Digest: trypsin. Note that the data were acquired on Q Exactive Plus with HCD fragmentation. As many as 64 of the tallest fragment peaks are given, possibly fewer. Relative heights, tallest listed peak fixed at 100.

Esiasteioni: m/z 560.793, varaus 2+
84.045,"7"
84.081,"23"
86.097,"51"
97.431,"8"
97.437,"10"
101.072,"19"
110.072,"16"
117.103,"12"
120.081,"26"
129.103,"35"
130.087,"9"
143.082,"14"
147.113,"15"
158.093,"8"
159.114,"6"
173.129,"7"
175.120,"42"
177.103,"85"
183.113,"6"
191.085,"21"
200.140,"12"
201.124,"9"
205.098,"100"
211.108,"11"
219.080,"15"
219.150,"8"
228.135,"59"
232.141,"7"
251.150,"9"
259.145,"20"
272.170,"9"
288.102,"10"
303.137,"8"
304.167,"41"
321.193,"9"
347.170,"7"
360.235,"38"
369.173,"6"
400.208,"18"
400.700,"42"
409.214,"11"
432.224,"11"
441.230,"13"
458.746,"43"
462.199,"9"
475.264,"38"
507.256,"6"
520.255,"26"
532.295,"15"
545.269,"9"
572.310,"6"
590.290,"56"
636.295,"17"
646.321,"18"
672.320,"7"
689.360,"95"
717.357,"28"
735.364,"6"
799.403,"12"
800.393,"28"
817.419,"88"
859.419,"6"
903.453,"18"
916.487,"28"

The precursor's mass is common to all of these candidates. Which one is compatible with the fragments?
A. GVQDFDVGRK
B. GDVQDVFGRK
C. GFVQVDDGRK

Candidate C, GFVQVDDGRK. Per candidate, the matched b and y ions number 2 for A, 2 for B and 13 for C.

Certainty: firm, 99%
Marked peaks: 147.11 = y1; 360.24 = y3; 475.26 = y4; 590.29 = y5; 689.36 = y6; 817.42 = y7; 409.21 = y7^2; 916.49 = y8; 458.75 = y8^2; 205.10 = b2; 304.17 = b3; 432.22 = b4; 646.32 = b6; 129.10 = y1-H2O; 130.09 = y1-NH3; 799.40 = y7-H2O; 800.39 = y7-NH3; 400.21 = y7-H2O^2; 400.70 = y7-NH3^2; 177.10 = a2; 200.14 = internal VQ-CO; 228.14 = internal VQ; 84.05 = immonium Q-NH3; 84.08 = immonium K-NH3; 101.07 = immonium Q; 120.08 = immonium F